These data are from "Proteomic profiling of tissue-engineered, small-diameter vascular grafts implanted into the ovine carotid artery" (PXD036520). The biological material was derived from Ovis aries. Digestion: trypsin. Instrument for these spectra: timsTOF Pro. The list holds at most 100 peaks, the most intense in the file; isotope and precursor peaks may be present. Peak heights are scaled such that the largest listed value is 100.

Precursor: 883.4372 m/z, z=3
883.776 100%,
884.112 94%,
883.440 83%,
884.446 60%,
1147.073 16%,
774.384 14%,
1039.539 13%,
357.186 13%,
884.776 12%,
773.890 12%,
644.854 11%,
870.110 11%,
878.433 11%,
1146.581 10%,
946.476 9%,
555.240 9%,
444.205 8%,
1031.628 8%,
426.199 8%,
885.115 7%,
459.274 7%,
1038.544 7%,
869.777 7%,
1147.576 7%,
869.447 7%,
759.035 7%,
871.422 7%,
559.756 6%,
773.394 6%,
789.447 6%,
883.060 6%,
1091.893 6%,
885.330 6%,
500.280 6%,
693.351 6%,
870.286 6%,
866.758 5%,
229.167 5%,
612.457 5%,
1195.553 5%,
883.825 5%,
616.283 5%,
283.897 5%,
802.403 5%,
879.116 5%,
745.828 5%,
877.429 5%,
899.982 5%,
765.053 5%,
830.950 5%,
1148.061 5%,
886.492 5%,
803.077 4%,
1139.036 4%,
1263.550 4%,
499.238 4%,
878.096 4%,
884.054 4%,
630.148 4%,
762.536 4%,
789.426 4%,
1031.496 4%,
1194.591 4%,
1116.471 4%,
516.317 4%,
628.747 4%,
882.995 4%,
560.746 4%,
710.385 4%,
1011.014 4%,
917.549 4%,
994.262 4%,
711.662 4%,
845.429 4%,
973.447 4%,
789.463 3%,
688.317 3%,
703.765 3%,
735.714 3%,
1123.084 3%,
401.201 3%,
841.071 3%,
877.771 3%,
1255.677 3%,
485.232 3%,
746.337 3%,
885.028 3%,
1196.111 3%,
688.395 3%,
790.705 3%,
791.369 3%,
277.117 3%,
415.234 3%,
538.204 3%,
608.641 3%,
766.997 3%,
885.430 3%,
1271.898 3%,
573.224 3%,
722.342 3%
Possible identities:
- (+43.01)-AELSEGKC(+57.02)AELEEELKTVTNNLK, probability 35%
Measured neutral mass: 2647.290 Da
Matched peaks:
426.199 b4-H2O
444.205 b4
459.274 y8(2+)
555.240 b5-H2O
616.283 b11(2+)
644.854 y11(2+)
688.395 y6
789.447 y7
845.429 y22(3+)
877.429 prec-H2O(3+)
877.771 prec-H2O(3+)+i
883.440 prec(3+)
883.776 prec(3+)+i
884.112 prec(3+)+2i
884.446 prec(3+)+3i
917.549 y8
1038.544 y18(2+)
1146.581 y20(2+)
1147.073 y20(2+)+i
1147.576 y20(2+)+2i
1194.591 y21-NH3(2+)